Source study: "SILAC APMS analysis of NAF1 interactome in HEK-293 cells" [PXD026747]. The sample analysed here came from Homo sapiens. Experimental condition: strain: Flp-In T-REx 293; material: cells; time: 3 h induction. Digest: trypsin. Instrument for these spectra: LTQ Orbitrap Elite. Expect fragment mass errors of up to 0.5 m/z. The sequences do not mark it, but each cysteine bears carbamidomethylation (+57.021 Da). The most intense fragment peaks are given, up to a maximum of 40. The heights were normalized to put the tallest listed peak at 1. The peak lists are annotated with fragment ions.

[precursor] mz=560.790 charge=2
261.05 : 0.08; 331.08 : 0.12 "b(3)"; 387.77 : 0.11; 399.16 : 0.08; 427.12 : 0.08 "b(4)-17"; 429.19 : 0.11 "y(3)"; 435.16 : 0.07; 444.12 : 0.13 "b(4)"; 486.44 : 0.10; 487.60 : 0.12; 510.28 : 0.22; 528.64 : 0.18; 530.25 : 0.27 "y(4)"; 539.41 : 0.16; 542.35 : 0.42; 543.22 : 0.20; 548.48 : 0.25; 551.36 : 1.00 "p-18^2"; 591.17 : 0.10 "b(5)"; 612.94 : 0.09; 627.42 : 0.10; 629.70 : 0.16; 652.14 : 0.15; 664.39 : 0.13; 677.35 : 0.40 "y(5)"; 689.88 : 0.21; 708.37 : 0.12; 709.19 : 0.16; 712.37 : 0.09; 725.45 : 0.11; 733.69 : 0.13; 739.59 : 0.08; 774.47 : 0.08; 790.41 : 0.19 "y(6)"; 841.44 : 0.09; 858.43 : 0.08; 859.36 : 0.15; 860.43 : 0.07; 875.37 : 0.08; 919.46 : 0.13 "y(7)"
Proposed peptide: SNELFTTFR[+6.0201] (secure, 99%)
Mods: a heavy SILAC label on R9
Elemental formula: C44[13C]6H75N13O16
Theoretical neutral mass: 1119.5656 Da
Share of listed intensity explained: 38%
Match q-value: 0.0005
From protein: Gamma-taxilin (TXLNG, Q9NUQ3)
Organism: Homo sapiens
Order not shown by the fragments: S1-N2, T7-R9